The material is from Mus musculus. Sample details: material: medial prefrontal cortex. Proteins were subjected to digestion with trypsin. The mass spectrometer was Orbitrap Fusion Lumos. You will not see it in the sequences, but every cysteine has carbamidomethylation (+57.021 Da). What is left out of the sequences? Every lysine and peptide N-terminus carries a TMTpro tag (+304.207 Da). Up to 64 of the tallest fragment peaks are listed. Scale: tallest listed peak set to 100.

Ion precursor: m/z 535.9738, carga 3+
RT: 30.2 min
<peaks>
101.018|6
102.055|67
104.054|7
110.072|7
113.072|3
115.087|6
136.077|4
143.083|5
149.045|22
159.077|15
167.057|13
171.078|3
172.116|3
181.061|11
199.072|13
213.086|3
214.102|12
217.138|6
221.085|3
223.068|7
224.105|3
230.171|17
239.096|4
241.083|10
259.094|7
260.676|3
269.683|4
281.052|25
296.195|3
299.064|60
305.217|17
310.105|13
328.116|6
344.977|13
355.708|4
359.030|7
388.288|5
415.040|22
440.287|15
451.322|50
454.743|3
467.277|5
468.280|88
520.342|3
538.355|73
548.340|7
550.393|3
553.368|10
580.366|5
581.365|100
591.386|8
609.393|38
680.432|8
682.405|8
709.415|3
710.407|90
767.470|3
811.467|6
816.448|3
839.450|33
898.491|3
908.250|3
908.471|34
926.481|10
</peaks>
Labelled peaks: 451.322 (y1), 538.355 (y2), 269.683 (y2²⁺), 609.393 (y3), 680.432 (y4), 468.280 (b1), 581.365 (b2), 710.407 (b3), 839.450 (b4), 926.481 (b5), 520.342 (y2-H2O), 260.676 (y2-H2O²⁺), 591.386 (y3-H2O), 296.195 (y3-H2O²⁺), 908.471 (b5-H2O), 440.287 (a1), 553.368 (a2), 898.491 (a5), 115.087 (AA-CO internal), 143.083 (AA internal), 159.077 (SA internal), 241.083 (EE-H2O internal), 259.094 (EE internal), 102.055 (immonium E), 136.077 (immonium Y), 305.217 (intact tag)
Peptide call: YIEESAASK
Confidence: firm
Also possible: none
Mods: only the fixed ones; Calculated monoisotopic mass: 1604.8907 Da; Mass error: +5.5 ppm; Share of listed intensity explained: 67%; Bonds covered: 8 of 8; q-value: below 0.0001; Source protein: Mitochondrial proton/calcium exchanger protein (Letm1, Q9Z2I0); Organism: Mus musculus; Stretches of unproven order: none